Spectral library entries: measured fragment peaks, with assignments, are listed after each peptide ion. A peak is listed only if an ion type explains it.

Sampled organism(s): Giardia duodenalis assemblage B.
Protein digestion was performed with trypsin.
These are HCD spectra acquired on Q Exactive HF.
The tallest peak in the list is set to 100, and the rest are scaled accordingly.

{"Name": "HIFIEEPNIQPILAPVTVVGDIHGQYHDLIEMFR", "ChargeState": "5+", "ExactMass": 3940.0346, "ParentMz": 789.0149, "mz": [280.166, 282.180, 298.175, 324.227, 325.187, 395.264, 398.218, 453.236, 511.303, 547.285, 582.268, 640.346, 769.387, 773.366, 773.865, 776.058, 808.434, 829.910, 907.466, 915.928, 923.465, 965.464, 980.481, 1015.006, 1060.519, 1065.522, 1093.567, 1163.589, 1199.108, 1221.618, 1223.572, 1255.651, 1408.663, 1545.732], "intensity": [17, 12, 12, 49, 12, 33, 14, 14, 16, 9, 10, 18, 79, 8, 9, 18, 14, 14, 9, 26, 8, 28, 77, 11, 9, 34, 20, 100, 23, 17, 10, 21, 22, 11], "ann": ["internal PVT-H2O", "internal LAP", "internal PVT", "internal PIL", "internal PNI", "internal PILA", "b3", "y3", "b4", "b9²⁺", "y4", "b5", "b6", "y12²⁺", "y12²⁺ M+1", "y20³⁺", "y6", "y13²⁺", "y24³⁺", "y15²⁺", "y7", "y16²⁺", "b8", "y17²⁺", "y8", "y18²⁺", "b9", "y20²⁺", "y21²⁺", "b10", "y9", "y22²⁺", "y11", "y12"]}
Assignment confidence: firm

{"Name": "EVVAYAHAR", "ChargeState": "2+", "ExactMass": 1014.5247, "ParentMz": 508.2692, "mz": [72.081, 84.045, 102.055, 110.072, 136.076, 143.118, 171.112, 175.119, 181.109, 201.123, 207.113, 209.104, 211.107, 229.118, 235.108, 246.156, 309.160, 310.176, 328.187, 344.680, 366.190, 381.213, 383.214, 394.212, 443.200, 454.251, 617.315, 671.328, 688.351, 787.421], "intensity": [70, 20, 12, 18, 12, 9, 6, 20, 4, 100, 5, 14, 14, 53, 4, 8, 4, 23, 12, 10, 4, 7, 18, 5, 5, 36, 52, 4, 69, 51], "ann": ["imm V", "imm E-H2O", "a1", "imm H", "imm Y", "internal VA-CO", "internal VA", "y1", "internal AH-CO", "a2", "internal AY-CO", "internal AH", "b2-H2O", "b2", "internal AY", "y2", "y5²⁺", "b3-H2O", "b3", "y6²⁺", "y3-NH3", "b4-H2O", "y3", "y7²⁺", "internal AYAH", "y4", "y5", "y6-NH3", "y6", "y7"]}
Assignment confidence: firm